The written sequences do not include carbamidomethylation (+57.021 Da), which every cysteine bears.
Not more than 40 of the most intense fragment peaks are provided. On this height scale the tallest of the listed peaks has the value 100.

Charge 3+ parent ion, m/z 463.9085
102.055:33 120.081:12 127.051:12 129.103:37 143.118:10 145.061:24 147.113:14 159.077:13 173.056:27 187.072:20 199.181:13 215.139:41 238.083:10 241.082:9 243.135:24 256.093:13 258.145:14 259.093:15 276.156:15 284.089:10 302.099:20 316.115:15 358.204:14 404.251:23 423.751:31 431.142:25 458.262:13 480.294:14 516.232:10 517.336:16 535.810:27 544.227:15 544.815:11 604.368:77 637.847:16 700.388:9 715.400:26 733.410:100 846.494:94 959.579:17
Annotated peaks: 147.11 [y1 +K], 276.16 [y2 +E], 404.25 [y3 +K], 517.34 [y4 +L], 604.37 [y5 +S], 733.41 [y6 +E], 846.49 [y7 +L], 423.75 [y7++], 959.58 [y8 +I], 480.29 [y8++], 544.82 [y9++ +E], 637.85 [y11++ +GE], 173.06 [b2 +N[Deamidated]G], 302.10 [b3 +E], 431.14 [b4 +E], 544.23 [b5 +I], 129.10 [y1-H2O], 258.15 [y2-H2O], 715.40 [y6-H2O], 358.20 [y6-H2O++], 535.81 [y9-H2O++], 284.09 [b3-H2O], 145.06 [a2], 516.23 [a5], 159.08 [internal GE-CO], 187.07 [internal GE], 215.14 [internal EI-CO], 241.08 [internal EE-H2O], 243.14 [internal EI], 259.09 [internal EE], 316.12 [internal GEE], 458.26 [internal ESLK], 102.06 [imm E]
Call: N[Deamidated]GEEILESLKEK 0.99
PTMs: deamidation on N1; Formula: C59H100N14O24; Monoisotopic mass: 1388.7035 Da; Precursor mass error: +0.1 ppm; Intensity explained: 91%; Observed mass: 1388.704 Da; Order not shown by the fragments: none

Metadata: Organism: Borreliella burgdorferi. Sample details: run type: fraction series; strain: B31-5A4; extract: total proteome, high pH reversed-phase fractionation; fraction: fraction 10.